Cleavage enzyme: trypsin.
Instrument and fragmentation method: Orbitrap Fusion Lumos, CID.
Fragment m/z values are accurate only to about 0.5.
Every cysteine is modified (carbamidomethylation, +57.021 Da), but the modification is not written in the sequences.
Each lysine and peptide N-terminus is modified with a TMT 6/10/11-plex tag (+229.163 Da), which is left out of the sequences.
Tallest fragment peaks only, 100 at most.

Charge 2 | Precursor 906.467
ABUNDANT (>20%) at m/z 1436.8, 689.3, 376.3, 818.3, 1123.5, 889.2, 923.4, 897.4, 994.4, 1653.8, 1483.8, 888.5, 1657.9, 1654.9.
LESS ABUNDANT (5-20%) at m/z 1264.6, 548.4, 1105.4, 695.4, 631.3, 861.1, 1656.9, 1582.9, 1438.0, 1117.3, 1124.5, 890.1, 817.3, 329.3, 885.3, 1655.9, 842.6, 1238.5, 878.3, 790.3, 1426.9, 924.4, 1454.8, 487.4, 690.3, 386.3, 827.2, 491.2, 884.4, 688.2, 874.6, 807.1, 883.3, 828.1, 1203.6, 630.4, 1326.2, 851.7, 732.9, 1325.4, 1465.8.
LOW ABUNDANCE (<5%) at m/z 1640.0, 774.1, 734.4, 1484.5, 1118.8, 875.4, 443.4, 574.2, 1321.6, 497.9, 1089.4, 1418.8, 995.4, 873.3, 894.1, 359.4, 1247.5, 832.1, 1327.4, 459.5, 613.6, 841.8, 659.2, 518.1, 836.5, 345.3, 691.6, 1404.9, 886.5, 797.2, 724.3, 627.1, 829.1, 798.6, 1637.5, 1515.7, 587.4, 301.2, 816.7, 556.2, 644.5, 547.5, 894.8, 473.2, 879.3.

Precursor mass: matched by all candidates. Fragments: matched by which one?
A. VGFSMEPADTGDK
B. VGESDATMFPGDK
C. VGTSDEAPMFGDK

Answer C: VGTSDEAPMFGDK. Counting the matched b and y ions gives 10 for A, 12 for B and 23 for C.

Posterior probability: 99%
Explained peaks: 1436.8 (b12), 689.3 (b5), 376.3 (y1), 818.3 (b6), 1123.5 (y8), 889.2 (b7), 923.4 (y6), 897.4 (precursor-H2O(2+)), 994.4 (y7), 1483.8 (y12), 1264.6 (b10), 548.4 (y3), 1105.4 (y8-H2O), 695.4 (y4), 1438.0 (b12 13C), 1117.3 (b9), 1124.5 (y8 13C), 890.1 (b7 13C), 329.3 (b1), 1238.5 (y9), 924.4 (y6 13C), 487.4 (b3), 690.3 (b5 13C), 386.3 (b2), 491.2 (y2), 1326.2 (y10 13C), 1325.4 (y10), 1465.8 (y12-H2O), 574.2 (b4), 1321.6 (b11), 995.4 (y7 13C), 301.2 (a1), 556.2 (b4-H2O), 473.2 (y2-H2O)